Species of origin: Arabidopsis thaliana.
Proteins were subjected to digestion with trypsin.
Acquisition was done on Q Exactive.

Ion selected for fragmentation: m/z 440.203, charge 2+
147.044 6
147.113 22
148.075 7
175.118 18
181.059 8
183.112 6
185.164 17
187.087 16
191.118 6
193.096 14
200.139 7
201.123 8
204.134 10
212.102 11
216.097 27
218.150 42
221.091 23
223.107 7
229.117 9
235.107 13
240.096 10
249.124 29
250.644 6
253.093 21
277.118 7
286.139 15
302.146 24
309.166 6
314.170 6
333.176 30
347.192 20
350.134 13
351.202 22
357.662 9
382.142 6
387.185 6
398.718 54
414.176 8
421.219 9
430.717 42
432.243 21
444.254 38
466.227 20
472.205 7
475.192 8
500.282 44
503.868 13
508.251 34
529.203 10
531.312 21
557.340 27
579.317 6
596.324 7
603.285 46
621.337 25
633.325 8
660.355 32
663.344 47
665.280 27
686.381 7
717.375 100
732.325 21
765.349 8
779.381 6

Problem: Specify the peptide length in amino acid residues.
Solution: The peptide has 7 residues.

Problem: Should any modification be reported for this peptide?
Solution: No, there is none to report.

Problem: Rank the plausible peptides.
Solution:
#1 FEHDFGK, probability 99%

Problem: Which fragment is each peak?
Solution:
147.11	y1+
204.13	y2+
249.12	a2+
277.12	b2+
302.15	y5++
351.20	y3+
357.66	y6-H2O++
414.18	b3+
466.23	y4+
529.20	b4+
603.29	y5+
732.33	y6+

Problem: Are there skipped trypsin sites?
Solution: None.

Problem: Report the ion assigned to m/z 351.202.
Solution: m/z 351.202 is y3+: the last 3 residues (FGK), charge 1+.

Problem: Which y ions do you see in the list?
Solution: y1, y2, y3, y4, y5 and y6.